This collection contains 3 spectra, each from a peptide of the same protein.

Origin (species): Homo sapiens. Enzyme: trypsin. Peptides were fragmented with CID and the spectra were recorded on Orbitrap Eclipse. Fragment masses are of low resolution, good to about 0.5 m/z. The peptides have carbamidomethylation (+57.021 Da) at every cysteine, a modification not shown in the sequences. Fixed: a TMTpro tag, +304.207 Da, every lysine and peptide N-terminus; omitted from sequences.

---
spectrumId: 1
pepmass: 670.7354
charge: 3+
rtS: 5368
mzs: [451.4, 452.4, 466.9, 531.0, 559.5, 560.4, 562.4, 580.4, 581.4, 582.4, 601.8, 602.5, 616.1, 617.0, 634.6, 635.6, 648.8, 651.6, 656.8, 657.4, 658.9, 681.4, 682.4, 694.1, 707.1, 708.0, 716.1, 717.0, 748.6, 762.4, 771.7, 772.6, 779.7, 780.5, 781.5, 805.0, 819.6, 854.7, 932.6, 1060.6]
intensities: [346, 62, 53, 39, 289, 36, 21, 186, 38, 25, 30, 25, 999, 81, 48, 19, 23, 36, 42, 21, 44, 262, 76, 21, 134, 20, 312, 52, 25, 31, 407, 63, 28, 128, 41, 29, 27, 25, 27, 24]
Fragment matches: 451.4 y(1) +K, 580.4 y(2) +E, 681.4 y(3) +T, 780.5 y(4) +V, 819.6 b(4), 932.6 b(5) +L, 1060.6 b(6) +Q, 559.5 b(7)++ +G, 616.1 b(8)++ +L, 716.1 b(10)++ +VT, 562.4 y(2)-H2O, 707.1 b(10)-H2O++, 771.7 b(11)-H2O++, 452.4 y(1) 13C, 581.4 y(2) 13C, 682.4 y(3) 13C, 781.5 y(4) 13C
Hits:
* SWQILQGLVTEK, 0.99

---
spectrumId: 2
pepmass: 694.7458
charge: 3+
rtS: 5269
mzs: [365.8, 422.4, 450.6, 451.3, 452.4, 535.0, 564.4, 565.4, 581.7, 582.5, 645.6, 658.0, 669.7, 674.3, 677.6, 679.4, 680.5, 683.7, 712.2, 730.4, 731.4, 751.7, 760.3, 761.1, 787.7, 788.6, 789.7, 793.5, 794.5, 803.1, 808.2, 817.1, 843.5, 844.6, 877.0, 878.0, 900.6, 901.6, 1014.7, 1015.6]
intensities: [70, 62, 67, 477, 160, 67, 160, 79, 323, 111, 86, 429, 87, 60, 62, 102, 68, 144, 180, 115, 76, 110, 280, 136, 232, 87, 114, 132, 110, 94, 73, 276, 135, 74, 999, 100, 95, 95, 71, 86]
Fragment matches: 451.3 y(1) +K, 564.4 y(2) +L, 679.4 y(3) +D, 793.5 y(4) +N, 535.0 y(6)++ +FQ, 674.3 b(3) +LQQ, 900.6 b(5) +IL, 1014.7 b(6) +N, 581.7 b(7)++ +F, 645.6 b(8)++ +Q, 452.4 y(1) 13C, 565.4 y(2) 13C
Hits:
* LQQILNFQNDLK, 0.99

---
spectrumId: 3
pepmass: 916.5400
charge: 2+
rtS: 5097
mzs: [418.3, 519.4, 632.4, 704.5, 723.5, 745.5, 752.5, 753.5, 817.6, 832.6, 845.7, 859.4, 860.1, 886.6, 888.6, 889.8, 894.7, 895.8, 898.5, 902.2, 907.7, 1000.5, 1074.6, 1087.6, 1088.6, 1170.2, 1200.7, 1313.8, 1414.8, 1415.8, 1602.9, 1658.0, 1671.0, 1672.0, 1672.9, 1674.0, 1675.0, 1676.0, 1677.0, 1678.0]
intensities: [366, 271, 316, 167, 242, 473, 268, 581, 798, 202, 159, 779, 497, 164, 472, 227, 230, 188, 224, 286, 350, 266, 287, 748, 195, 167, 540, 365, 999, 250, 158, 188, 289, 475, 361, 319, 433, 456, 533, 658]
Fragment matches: 886.6 y(7), 1000.5 y(8) +N, 1087.6 y(9) +S, 1200.7 y(10) +L, 1313.8 y(11) +L, 1414.8 y(12) +T, 418.3 b(1) +L, 519.4 b(2) +T, 632.4 b(3) +L, 745.5 b(4) +L, 832.6 b(5) +S, 1074.6 b(7) +NQ, 1658.0 b(12), 907.7 precursor-H2O++, 1088.6 y(9) 13C, 1415.8 y(12) 13C
Hits:
* LTLLSNQWQGVIR, 0.99

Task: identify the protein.
Nesprin-1 (SYNE1, Q8NF91).